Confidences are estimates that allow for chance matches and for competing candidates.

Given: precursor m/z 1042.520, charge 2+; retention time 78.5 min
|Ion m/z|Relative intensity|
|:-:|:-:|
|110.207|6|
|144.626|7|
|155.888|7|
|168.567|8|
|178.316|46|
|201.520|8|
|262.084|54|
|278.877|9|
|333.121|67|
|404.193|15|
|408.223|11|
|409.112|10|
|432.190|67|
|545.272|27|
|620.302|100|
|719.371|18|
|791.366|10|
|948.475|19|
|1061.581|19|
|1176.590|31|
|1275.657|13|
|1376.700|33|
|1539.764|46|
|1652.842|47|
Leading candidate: NM[+15.9949]AVIYTVDITQVPDFNK, 99%
Modifications: oxidation on M2
Chemical formula: C93H146N22O30S
Cleavages seen: 11 of 17
Residues the ladder does not order: N1-M2, D9-I10, T11-Q12, P14-D15, F16-K18
Interpreted peaks:
b2 262.084
b3 333.121
a4 404.193
y3 408.223
b4 432.190
b5 545.272
y5 620.302
y6 719.371
b7-H2O 791.366
y8 948.475
y10 1176.590
y11 1275.657
y12 1376.700
y13 1539.764
y14 1652.842

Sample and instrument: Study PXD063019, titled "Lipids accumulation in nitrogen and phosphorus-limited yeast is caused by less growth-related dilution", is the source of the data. The study covers Yarrowia lipolytica and Rhodotorula toruloides. Sample conditions: strain: IFO0880; material: cells; method: label-free data-dependent acquisition, Orbitrap Fusion Lumos. Proteolytic enzyme: trypsin. Acquired with HCD fragmentation.